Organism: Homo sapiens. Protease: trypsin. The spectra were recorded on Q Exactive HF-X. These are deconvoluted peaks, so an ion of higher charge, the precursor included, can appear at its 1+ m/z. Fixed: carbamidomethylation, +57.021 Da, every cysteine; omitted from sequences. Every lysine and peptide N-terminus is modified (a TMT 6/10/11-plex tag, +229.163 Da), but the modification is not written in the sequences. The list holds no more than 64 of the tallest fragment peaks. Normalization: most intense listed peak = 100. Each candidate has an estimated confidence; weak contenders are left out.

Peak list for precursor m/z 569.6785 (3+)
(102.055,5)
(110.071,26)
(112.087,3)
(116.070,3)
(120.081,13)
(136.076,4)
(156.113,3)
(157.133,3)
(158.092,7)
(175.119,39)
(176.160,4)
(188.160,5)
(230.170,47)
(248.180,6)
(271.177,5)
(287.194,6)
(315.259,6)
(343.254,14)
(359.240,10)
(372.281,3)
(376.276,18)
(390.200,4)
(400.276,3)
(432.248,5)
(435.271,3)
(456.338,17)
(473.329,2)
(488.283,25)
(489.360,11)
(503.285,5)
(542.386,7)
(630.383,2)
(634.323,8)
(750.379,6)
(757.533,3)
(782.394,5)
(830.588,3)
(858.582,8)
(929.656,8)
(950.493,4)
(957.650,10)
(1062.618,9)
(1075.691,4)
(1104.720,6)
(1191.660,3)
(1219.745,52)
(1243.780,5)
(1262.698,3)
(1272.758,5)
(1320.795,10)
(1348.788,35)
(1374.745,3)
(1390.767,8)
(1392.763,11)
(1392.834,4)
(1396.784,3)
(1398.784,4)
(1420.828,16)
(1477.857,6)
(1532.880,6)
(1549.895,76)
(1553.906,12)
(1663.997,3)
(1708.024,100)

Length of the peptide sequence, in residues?
The peptide has 11 residues.

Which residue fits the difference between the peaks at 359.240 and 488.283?
Gap: 129.043 | Match: glutamate (E) | Residue mass: 129.043

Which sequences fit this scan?
1. GLKTVFDEAIR	99%

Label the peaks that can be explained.
y1+ 175.119, y3+ 359.240, y4+ 488.283, y6+ 750.379, y8+ 950.493, y10+ 1420.828, b1+ 287.194, b2+ 400.276, b3+ 757.533, b4+ 858.582, b5+ 957.650, b6+ 1104.720, b7+ 1219.745, b8+ 1348.788, y1-NH3+ 158.092, y2-NH3+ 271.177, a2+ 372.281, a4+ 830.588, a5+ 929.656, a8+ 1320.795, immonium E 102.055, immonium R-NH3 112.087, immonium F 120.081, whole tag 230.170